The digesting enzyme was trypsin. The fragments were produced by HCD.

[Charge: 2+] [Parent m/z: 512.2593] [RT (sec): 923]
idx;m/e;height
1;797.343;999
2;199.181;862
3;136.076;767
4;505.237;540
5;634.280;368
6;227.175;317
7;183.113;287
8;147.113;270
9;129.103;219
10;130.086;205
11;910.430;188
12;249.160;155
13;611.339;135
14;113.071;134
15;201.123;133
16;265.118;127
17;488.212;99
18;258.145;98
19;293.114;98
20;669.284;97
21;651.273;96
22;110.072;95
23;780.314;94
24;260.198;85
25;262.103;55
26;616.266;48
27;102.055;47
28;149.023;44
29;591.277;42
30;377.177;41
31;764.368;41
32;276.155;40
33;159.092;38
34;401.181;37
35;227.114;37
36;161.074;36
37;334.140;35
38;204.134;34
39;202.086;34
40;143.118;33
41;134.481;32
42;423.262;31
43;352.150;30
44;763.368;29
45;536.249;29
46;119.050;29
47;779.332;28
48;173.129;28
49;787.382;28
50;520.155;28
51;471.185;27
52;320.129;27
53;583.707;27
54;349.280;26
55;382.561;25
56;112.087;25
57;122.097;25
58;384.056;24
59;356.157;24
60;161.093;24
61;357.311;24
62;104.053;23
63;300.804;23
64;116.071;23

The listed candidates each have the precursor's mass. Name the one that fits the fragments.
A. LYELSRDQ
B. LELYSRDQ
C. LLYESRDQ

The peptide is LLYESRDQ (C). Compare the matched b and y ions: 3 for A, 3 for B and 6 for C.

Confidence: confident, 99%
Fragment matches:
* 262.103 = y2
* 505.237 = y4
* 634.280 = y5
* 797.343 = y6
* 910.430 = y7
* 227.175 = b2
* 401.181 = y3-NH3
* 488.212 = y4-NH3
* 616.266 = y5-H2O
* 779.332 = y6-H2O
* 780.314 = y6-NH3
* 199.181 = a2
* 265.118 = internal YE-CO
* 293.114 = internal YE
* 536.249 = internal YESR
* 102.055 = imm(E)
* 112.087 = imm(R-NH3)
* 136.076 = imm(Y)